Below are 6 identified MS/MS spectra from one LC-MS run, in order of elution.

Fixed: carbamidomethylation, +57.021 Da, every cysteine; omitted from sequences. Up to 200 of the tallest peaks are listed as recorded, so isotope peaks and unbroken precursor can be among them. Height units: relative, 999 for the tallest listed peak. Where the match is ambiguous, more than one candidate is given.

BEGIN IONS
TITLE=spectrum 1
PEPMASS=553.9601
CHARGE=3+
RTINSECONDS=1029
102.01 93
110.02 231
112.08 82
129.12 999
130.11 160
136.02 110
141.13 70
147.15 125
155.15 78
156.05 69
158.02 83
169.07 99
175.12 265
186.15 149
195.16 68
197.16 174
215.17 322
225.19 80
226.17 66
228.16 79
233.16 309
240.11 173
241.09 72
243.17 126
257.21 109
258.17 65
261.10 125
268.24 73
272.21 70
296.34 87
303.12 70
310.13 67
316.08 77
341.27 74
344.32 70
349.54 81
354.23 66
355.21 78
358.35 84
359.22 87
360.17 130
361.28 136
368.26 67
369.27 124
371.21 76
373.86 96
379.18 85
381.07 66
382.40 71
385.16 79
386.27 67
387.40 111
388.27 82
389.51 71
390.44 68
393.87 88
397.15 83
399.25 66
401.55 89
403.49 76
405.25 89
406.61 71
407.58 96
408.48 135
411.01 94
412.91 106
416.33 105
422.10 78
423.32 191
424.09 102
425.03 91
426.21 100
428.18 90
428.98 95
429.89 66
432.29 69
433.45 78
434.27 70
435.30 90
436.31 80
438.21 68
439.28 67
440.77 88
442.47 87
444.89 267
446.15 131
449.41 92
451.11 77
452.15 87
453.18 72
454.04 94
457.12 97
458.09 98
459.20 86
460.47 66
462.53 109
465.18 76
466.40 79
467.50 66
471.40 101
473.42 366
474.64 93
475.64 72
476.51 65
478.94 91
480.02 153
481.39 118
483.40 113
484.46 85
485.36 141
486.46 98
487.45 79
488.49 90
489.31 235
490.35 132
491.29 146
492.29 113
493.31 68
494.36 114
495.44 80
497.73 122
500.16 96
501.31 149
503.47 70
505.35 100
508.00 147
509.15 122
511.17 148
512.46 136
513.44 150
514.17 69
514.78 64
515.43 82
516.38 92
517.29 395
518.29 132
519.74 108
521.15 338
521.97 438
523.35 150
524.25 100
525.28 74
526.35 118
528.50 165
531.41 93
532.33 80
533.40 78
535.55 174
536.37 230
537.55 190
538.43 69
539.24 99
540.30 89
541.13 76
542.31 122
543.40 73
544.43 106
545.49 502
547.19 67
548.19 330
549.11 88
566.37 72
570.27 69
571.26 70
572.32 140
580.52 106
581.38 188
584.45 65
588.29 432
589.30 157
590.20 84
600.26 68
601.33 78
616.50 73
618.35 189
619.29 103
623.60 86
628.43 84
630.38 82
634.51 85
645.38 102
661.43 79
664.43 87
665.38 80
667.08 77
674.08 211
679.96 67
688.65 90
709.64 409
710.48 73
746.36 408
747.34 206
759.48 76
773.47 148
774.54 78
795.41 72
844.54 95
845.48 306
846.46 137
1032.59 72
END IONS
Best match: ELAGKESTAGKAGTSPR
Reliability: very strong
Runners-up: n/a
Error: -0.2 ppm
Matched intensity: 18%
Order not shown by the fragments: E1-L2, S7-T8, G10-K11, G13-T14
What each peak is:
ion	m/z
a1	102.01
y1	175.12
a2	215.17
b2	243.17
y2	272.21
y3	359.22
b4	371.21
y8^2	387.40
y10^2 or y15^3	473.42
y5	517.29
y5 isotope	518.29
parent-H2O^3	548.19
b12^2 or y12-H2O^2	572.32
y12^2	581.38
y6	588.29
y6 isotope	589.30
b6	628.43
y13^2	645.38
y14^2	674.08
y15^2	709.64
y8	773.47
y8 isotope	774.54
y9	844.54
y11	1032.59

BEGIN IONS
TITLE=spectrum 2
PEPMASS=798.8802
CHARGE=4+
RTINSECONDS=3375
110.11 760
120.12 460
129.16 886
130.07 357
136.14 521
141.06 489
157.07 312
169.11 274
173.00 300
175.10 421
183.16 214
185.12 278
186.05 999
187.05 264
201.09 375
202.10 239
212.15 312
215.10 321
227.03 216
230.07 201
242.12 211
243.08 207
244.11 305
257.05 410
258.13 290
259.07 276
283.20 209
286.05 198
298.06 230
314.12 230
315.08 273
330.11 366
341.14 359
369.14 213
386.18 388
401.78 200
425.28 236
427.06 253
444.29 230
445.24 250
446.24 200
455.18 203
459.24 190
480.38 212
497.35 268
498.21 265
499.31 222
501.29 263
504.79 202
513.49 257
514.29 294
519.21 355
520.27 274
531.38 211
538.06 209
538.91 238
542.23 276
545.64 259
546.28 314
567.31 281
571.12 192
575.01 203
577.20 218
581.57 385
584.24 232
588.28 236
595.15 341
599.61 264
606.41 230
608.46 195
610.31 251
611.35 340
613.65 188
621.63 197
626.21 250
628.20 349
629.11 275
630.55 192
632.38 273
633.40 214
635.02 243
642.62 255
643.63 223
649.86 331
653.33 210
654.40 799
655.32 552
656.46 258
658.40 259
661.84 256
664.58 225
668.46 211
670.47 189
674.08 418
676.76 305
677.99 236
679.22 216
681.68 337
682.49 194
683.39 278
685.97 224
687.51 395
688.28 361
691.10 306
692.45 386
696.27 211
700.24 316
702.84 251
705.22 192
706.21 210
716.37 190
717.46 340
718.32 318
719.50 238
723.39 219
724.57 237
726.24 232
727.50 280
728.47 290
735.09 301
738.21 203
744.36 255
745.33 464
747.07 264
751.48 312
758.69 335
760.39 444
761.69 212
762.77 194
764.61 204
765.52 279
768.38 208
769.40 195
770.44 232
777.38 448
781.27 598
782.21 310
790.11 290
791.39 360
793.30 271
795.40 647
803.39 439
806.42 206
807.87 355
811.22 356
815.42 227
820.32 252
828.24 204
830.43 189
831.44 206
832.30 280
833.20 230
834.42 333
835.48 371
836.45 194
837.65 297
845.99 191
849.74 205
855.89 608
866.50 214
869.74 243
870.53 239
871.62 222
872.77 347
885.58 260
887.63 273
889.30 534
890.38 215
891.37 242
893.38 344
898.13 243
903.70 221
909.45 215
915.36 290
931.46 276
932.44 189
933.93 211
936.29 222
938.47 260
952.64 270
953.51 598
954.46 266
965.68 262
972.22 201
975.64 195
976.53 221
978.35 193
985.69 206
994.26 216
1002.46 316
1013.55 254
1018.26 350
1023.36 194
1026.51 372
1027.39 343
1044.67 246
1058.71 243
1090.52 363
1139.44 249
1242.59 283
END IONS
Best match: ANAEELASNLKQEGHNLGLLHGDM(ox)DQSER
Reliability: very strong
Runners-up: n/a
Error: +0.5 ppm
Matched intensity: 12%
Order not shown by the fragments: A1-N2, E5-L6, A7-L10, Q12-E13, H15-D23, M24-D25, Q26-E28
What each peak is:
ion	m/z
immonium H	110.11
y1-H2O	157.07
y1	175.10
b2	186.05
b3	257.05
b4-NH3	369.14
b4	386.18
y4	519.21
b6	628.20
b14^2	728.47
b8-H2O	768.38
y6	781.27
y6 isotope	782.21
y16^2	898.13
b10	1013.55
y18^2	1026.51
y19^2 or y9	1090.52

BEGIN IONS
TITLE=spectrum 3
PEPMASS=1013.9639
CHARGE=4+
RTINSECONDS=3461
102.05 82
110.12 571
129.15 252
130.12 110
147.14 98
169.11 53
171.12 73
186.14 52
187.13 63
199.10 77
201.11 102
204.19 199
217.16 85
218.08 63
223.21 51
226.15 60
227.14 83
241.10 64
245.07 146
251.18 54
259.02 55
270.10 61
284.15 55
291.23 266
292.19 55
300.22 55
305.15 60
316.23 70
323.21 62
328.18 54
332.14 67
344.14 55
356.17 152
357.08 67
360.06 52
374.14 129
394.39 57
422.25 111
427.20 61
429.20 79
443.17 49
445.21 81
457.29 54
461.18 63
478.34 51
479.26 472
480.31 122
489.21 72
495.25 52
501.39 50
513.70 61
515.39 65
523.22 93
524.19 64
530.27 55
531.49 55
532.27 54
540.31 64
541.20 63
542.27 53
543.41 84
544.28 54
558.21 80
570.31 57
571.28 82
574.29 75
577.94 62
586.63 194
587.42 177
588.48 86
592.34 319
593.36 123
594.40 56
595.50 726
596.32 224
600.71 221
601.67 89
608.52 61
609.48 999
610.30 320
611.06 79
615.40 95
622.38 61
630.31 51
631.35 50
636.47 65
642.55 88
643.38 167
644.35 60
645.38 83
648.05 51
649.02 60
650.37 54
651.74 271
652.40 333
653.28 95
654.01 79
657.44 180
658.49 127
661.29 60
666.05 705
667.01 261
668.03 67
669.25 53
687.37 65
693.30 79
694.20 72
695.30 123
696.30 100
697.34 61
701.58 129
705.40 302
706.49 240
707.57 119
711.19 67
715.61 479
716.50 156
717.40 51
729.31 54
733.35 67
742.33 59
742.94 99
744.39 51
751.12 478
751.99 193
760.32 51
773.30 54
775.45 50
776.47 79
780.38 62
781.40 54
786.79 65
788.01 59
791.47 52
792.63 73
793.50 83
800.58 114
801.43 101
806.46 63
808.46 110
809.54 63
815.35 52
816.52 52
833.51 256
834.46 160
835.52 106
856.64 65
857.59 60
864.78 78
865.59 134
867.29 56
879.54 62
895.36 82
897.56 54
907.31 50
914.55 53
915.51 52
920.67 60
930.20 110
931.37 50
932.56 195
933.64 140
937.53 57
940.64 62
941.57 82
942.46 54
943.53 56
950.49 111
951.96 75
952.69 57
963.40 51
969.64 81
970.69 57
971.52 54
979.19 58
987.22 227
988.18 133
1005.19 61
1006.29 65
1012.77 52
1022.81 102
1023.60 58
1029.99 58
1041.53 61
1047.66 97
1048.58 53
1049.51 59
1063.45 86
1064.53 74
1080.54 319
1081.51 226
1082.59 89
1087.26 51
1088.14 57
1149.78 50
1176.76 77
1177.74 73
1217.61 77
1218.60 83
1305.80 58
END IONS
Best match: CGSGPVHISGQHLVAVEEDAESEDEDEEDVKLLGMSGK
Reliability: very strong
Runners-up: n/a
Error: +0.1 ppm
Matched intensity: 37%
Order not shown by the fragments: C1-S3, G4-V6, G10-Q11, E17-D19, E21-E28
What each peak is:
ion	m/z
immonium H	110.12
y1-H2O	129.15
y1	147.14
y2	204.19
y3	291.23
b3	305.15
y4	422.25
y5	479.26
y5 isotope	480.31
b6	558.21
y6-H2O	574.29
y6	592.34
y6 isotope	593.36
b12^2	609.48
b13^2	666.05
y7-H2O	687.37
b7	695.30
y7	705.40
b14^2	715.61
b15^2	751.12
b16^2	800.58
b8	808.46
b8 isotope	809.54
y8	833.51
y8 isotope	834.46
b9	895.36
y9-H2O	914.55
y9	932.56
y9 isotope	933.64
b19^2	987.22
b20^2	1022.81
y10	1047.66
y10 isotope	1048.58
b11-NH3	1063.45
b11-NH3 isotope	1064.53
b11	1080.54
b11 isotope	1081.51
b12	1217.61

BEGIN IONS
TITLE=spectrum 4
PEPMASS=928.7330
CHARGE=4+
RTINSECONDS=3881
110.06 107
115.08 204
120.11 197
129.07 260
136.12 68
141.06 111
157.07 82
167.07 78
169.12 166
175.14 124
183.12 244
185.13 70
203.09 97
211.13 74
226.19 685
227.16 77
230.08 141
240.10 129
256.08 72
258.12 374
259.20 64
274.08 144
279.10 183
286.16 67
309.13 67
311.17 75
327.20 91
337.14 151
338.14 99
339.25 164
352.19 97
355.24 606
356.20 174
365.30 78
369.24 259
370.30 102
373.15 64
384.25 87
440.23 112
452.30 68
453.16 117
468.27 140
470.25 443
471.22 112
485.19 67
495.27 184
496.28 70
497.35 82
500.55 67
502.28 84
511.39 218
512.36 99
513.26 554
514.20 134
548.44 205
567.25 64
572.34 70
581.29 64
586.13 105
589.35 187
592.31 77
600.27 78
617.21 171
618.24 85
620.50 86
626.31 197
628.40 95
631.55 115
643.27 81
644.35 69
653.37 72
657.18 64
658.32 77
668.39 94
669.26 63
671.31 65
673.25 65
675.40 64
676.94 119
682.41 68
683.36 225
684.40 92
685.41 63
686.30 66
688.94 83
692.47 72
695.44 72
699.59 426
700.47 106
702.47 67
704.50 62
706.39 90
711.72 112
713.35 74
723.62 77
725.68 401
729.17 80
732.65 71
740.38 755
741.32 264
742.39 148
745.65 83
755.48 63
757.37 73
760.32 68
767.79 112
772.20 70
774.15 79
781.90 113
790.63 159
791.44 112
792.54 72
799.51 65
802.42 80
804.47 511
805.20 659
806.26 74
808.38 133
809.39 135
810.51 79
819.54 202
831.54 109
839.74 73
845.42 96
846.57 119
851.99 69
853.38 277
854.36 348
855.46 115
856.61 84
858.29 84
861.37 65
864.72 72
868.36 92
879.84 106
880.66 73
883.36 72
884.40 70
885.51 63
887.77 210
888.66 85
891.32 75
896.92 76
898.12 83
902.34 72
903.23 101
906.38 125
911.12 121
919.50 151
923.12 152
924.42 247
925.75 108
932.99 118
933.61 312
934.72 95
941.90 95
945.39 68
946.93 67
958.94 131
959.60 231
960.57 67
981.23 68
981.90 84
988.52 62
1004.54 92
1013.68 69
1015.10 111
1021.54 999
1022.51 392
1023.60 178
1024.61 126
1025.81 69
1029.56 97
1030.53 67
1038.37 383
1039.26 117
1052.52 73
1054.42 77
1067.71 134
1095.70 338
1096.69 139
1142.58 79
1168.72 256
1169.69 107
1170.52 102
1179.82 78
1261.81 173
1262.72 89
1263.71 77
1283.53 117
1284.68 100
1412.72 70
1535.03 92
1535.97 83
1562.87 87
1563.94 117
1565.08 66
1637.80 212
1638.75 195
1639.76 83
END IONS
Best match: SAPKEPPGLPRPLGPLPCPIPQEDFPALGGPCPPR
Reliability: strong
Runners-up: n/a
Error: -1.0 ppm
Matched intensity: 28%
Order not shown by the fragments: S1-P3, P6-G14, P15-L16, P17-C18, P19-I20, P21-Q22, E23-D24, P26-A27, P31-C32
What each peak is:
ion	m/z
immonium F	120.11
b2-H2O	141.06
y1-H2O	157.07
y1	175.14
y3^2	185.13
b3	256.08
y3-NH3	352.19
y3	369.24
b4	384.25
b5-H2O	495.27
b5	513.26
b5 isotope	514.20
b6-H2O	592.31
y5	626.31
y6	683.36
y6 isotope	684.40
b14^2	699.59
y7	740.38
y7 isotope	741.32
b16^2	804.47
y15^2	819.54
y8	853.38
b18^2	932.99
y18^2 or y10-NH3	1004.54
y10	1021.54
y10 isotope	1022.51
b20^2	1038.37
y11	1168.72
y11 isotope	1169.69
y13	1412.72
y15	1637.80
y15 isotope	1638.75

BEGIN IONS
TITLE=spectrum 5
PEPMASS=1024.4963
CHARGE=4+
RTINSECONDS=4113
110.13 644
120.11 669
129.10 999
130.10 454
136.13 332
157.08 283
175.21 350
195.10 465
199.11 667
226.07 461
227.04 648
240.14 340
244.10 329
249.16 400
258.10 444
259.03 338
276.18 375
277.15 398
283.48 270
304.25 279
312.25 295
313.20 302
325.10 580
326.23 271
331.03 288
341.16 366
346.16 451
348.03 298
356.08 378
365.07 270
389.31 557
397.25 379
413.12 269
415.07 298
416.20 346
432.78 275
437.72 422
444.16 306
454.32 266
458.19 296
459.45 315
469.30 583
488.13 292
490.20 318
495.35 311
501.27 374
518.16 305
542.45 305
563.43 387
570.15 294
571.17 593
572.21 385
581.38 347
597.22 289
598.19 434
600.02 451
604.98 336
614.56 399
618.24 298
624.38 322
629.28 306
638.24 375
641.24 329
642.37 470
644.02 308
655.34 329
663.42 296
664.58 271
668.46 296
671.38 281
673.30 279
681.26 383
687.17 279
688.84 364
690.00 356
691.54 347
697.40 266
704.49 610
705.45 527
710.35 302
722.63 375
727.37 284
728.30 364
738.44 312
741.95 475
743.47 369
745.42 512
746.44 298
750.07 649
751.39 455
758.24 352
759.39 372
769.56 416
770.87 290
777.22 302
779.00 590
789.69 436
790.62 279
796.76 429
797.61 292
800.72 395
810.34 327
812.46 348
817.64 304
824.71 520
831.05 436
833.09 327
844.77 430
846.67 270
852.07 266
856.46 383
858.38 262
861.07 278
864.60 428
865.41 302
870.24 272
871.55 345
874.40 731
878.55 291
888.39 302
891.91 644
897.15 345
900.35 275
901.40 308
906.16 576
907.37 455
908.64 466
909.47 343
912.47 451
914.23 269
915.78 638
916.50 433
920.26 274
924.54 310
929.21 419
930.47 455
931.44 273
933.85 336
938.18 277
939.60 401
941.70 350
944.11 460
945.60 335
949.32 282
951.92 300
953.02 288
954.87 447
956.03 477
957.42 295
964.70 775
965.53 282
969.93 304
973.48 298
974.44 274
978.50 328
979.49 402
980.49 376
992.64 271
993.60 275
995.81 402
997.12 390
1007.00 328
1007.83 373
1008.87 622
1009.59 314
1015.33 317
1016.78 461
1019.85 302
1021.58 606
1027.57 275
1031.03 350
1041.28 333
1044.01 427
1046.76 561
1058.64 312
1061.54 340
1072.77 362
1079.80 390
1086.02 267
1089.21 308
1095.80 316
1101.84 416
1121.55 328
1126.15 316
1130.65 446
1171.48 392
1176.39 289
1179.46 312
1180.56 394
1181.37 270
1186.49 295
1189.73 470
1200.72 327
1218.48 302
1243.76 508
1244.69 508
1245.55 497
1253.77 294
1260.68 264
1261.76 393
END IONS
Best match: M(ox)EPENKYLPELM(ox)AEKDSLDPSFTHAMQLLSVEIEK
Reliability: strong
Runners-up: n/a
Error: -0.3 ppm
Matched intensity: 12%
Order not shown by the fragments: M1-E2, P3-K6, Y7-L8, P9-K15, D16-L18, D19-T23, S30-E32, E34-K35
What each peak is:
ion	m/z
immonium H	110.13
immonium Y	136.13
a2	249.16
y2	276.18
b2	277.15
a3	346.16
y3	389.31
y6	704.49
b6-H2O	727.37
b6	745.42
b6 isotope	746.44
y7	817.64
b23^3	900.35
y8	930.47
y8 isotope	931.44
y17^2	973.48
a8 or y26^3	993.60
b8	1021.58
y9	1058.64
y20^2	1130.65
y10	1189.73
y11	1260.68

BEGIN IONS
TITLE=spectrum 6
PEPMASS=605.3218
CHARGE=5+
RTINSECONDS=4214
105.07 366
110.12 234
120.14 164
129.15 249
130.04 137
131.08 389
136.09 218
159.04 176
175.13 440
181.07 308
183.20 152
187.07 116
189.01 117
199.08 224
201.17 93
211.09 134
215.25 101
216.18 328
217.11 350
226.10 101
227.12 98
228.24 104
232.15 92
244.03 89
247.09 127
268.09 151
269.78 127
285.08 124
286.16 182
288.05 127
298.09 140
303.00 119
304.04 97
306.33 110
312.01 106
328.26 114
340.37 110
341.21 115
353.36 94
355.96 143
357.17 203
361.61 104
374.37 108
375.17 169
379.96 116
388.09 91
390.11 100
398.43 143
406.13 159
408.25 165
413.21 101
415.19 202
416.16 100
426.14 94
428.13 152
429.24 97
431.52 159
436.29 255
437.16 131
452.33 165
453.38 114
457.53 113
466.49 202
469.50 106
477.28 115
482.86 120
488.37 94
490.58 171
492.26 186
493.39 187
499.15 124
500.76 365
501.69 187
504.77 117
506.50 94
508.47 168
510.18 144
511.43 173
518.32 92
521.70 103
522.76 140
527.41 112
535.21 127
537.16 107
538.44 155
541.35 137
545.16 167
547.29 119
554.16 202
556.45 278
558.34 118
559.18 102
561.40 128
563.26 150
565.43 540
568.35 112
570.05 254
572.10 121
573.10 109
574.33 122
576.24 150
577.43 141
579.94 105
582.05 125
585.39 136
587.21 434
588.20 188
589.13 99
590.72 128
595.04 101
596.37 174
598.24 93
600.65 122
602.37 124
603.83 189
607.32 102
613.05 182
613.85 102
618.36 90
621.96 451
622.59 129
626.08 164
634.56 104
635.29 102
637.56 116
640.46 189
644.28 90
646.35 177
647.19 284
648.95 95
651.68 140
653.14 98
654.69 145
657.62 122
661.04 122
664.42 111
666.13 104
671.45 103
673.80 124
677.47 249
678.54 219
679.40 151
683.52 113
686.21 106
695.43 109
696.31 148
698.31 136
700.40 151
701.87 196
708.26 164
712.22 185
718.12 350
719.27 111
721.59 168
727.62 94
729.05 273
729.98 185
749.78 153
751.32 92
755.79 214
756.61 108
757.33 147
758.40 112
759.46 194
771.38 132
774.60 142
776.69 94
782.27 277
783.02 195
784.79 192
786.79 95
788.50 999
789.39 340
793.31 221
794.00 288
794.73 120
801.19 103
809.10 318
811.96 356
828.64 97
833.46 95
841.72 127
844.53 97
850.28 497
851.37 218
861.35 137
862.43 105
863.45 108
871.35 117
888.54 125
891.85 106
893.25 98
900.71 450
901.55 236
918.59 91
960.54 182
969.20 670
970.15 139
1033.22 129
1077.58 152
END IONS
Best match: SQSASEAPLSQHTLETLLEEIKALRDR
Reliability: very strong
Runners-up: n/a
Error: -0.2 ppm
Matched intensity: 18%
Order not shown by the fragments: S1-Q2, S3-E6, P8-L9, L14-L17, E20-D26
What each peak is:
ion	m/z
immonium H	110.12
y1	175.13
b2	216.18
y8^2	500.76
y9^2	565.43
y10^2	621.96
y18^3	718.12
y20^3	788.50
y21^3	811.96
y14^2	850.28
b9 or y7	871.35
y15^2	900.71
y16^2	969.20
y17^2	1033.22

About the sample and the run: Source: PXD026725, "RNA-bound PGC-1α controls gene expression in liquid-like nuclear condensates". Biological source: Mus musculus. C2C12 myotube nuclear extracts incubated with His-tagged PGC-1α CTD (or no bait), RNase A or RNasin pretreatment; His pull-down, TCA precipitation, trypsin digest, C18 cleanup; nanoLC-MS/MS DDA on Orbitrap Fusion Lumos; Progenesis export. Proteins were proteolysed with trypsin. Fragments were measured at unit resolution, so match them within 0.5 m/z.